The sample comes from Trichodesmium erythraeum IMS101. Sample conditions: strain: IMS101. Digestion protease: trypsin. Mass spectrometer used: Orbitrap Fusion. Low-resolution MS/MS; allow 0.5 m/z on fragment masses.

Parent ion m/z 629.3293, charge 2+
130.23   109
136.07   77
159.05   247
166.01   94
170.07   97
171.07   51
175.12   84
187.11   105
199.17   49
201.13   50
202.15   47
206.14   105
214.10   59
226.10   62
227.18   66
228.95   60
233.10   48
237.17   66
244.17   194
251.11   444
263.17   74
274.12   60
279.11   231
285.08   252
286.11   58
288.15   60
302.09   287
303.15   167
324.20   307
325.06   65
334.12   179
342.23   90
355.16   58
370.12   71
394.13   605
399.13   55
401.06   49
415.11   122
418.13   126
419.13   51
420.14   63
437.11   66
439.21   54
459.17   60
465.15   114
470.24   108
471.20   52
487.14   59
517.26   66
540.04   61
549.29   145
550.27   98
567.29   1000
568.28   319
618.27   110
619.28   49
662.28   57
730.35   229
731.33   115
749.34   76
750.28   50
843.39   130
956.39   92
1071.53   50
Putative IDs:
#1 WDIIYPPEPK 0.99
Mods: none | Chemical formula: C62H88N12O16 | Calculated monoisotopic mass: 1256.6441 Da | Precursor mass error: -0.1 ppm | Share of listed intensity explained: 41% | Bonds covered: 7 of 9 | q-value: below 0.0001 | Protein: Glycine amidinotransferase (Tery_3130, Q10ZR4) | Species: Trichodesmium erythraeum | Order not shown by the fragments: P7-E8, P9-K10
Annotation:
130.23   109 <unknown>
136.07   77 <imm(Y)>
159.05   247 <unknown>
166.01   94 <unknown>
170.07   97 <unknown>
171.07   51 <unknown>
175.12   84 <unknown>
187.11   105 <unknown>
199.17   49 <unknown>
201.13   50 <unknown>
202.15   47 <unknown>
206.14   105 <unknown>
214.10   59 <unknown>
226.10   62 <y2-H2O>
227.18   66 <y2-NH3>
228.95   60 <unknown>
233.10   48 <unknown>
237.17   66 <unknown>
244.17   194 <y2>
251.11   444 <unknown>
263.17   74 <unknown>
274.12   60 <a2>
279.11   231 <unknown>
285.08   252 <b2-NH3>
286.11   58 <unknown>
288.15   60 <unknown>
302.09   287 <b2>
303.15   167 <unknown>
324.20   307 <unknown>
325.06   65 <unknown>
334.12   179 <unknown>
342.23   90 <unknown>
355.16   58 <y3-H2O>
370.12   71 <unknown>
394.13   605 <unknown>
399.13   55 <unknown>
401.06   49 <unknown>
415.11   122 <b3>
418.13   126 <unknown>
419.13   51 <unknown>
420.14   63 <unknown>
437.11   66 <unknown>
439.21   54 <unknown>
459.17   60 <unknown>
465.15   114 <unknown>
470.24   108 <y4>
471.20   52 <unknown>
487.14   59 <unknown>
517.26   66 <unknown>
540.04   61 <unknown>
549.29   145 <y5-H2O>
550.27   98 <unknown>
567.29   1000 <y5>
568.28   319 <y5 iso1>
618.27   110 <unknown>
619.28   49 <unknown>
662.28   57 <unknown>
730.35   229 <y6>
731.33   115 <y6 iso1>
749.34   76 <unknown>
750.28   50 <unknown>
843.39   130 <y7>
956.39   92 <y8>
1071.53   50 <y9>